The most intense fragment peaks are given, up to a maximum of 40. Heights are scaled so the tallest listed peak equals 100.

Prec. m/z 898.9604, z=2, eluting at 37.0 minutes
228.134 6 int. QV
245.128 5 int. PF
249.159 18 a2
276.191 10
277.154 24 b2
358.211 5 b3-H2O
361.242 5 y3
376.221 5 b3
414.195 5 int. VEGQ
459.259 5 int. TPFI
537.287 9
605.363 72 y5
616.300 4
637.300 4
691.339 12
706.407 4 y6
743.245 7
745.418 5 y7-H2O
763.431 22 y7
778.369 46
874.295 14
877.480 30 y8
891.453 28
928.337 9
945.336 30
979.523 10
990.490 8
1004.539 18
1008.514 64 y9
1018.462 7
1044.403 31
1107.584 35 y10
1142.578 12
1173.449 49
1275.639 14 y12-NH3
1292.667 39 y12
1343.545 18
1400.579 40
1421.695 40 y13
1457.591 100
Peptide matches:
1. IYVEGQVMNGTPFITK	very strong
Modified residues: none
Formula: C82H129N19O24S
Theoretical neutral mass: 1795.9179 Da
Matched intensity: 46%
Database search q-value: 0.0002
Stretches of unproven order: I1-Y2, G5-Q6, P12-F13, I14-K16

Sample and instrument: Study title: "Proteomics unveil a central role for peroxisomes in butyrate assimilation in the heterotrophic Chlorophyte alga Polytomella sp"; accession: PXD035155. Species of origin: Polytomella sp. SAG 198.80. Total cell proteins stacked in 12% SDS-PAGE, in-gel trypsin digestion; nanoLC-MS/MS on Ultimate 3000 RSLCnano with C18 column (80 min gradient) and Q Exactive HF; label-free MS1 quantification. Recorded for this sample: strain: SAG 198.80; material: cells; medium: HBP medium with butyrate (1 gC/L); time: exponential growth phase. The protein sample was treated with trypsin for digestion. The mass spectrometer was Q Exactive HF.